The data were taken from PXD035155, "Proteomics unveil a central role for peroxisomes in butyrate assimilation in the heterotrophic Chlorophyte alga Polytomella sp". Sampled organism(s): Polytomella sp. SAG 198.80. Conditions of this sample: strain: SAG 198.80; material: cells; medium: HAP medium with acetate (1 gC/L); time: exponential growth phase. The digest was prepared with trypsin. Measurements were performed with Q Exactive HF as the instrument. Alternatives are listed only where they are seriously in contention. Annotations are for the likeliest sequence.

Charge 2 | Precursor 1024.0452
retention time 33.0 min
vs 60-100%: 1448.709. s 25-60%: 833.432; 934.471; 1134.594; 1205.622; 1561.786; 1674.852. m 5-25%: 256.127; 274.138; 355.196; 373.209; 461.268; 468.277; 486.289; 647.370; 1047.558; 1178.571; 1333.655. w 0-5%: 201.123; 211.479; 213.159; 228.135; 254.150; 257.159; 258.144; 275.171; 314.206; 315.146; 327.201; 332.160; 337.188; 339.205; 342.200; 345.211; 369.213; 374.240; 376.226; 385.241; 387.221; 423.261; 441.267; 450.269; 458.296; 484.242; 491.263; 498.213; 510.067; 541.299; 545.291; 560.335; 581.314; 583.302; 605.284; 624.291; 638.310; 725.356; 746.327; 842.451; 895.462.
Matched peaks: 1448.709 y14+, 1561.786 y15+, 1134.594 y11+, 934.471 y9+, 1205.622 y12+, 1674.852 y16+, 833.432 y8+, 461.268 y4+, 355.196 b4-H2O+, 647.370 y6+, 1047.558 y10+, 486.289 b5+, 468.277 b5-H2O+, 256.127 b3-H2O+, 373.209 b4+, 274.138 b3+, 842.451 b8+, 560.335 y5+, 458.296 a5+, 441.267 int(VLID), 275.171 y2+, 345.211 a4+, 385.241 int(ATVL), 342.200 int(LID), 314.206 int(TVL), 258.144 y2-NH3+, 257.159 y2-H2O+, 374.240 y3+, 201.123 int(TV), 213.159 int(VL)
Sequence: TATVLIDQASLTGESVSVQK - high, 99%
PTMs: none
Formula: C87H151N23O33
Error: -4.2 ppm
Bond coverage: 14 of 19
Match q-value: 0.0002
Source protein: P-type Ca(2+) transporter (PPAR00522_LOCUS7380, A0A7S0UWQ2)